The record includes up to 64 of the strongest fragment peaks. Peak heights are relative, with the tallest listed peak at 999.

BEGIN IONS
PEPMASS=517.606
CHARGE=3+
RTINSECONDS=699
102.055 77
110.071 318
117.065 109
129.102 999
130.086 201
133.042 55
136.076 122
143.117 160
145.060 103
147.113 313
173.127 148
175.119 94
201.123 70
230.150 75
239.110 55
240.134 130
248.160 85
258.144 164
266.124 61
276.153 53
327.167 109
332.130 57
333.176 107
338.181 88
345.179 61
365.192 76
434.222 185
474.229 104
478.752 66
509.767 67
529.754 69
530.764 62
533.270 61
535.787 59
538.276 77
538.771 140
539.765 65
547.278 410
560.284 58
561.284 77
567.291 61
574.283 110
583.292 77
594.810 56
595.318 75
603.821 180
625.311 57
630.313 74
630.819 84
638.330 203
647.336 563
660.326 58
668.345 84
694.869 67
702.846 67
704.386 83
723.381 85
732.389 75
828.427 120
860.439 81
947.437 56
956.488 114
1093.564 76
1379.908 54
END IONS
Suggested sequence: SGLSIHQRTHTGEK (confidence 0.99)
Modifications: none
Molecular formula: C64H107N23O22
Calculated monoisotopic mass: 1549.7961 Da
Explained intensity: 71%
Fragment assignments: y1-H2O at 129.102; y11 2+ at 647.336; y9 2+ at 547.278; immonium H at 110.071; y1 at 147.113; b12 2+ at 638.330; y1-NH3 at 130.086; y4 at 434.222; y10 2+ at 603.821; b3 at 258.144; int(LS-CO) at 173.127; y9-NH3 2+ at 538.771; b3-H2O at 240.134; y7 at 828.427; y8 at 956.488; b4-H2O at 327.167; a2 at 117.065; y3 at 333.176; b2 at 145.060; int(SIH) at 338.181; b7 at 723.381; immonium E at 102.055; y9-H2O 2+ at 538.276; a3 at 230.150; b6 at 595.318; y13 2+ at 732.389; int(LS) at 201.123; b13 2+ at 702.846; y12-H2O 2+ at 694.869; y8 2+ at 478.752; b4 at 345.179; int(HQ) at 266.124; y10-H2O 2+ at 594.810; y2 at 276.153

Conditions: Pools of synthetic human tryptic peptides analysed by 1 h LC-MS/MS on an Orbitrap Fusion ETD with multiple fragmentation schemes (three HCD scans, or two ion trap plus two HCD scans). Experimental condition: run type: standard. These are HCD spectra. These are synthetic peptides, not a digest.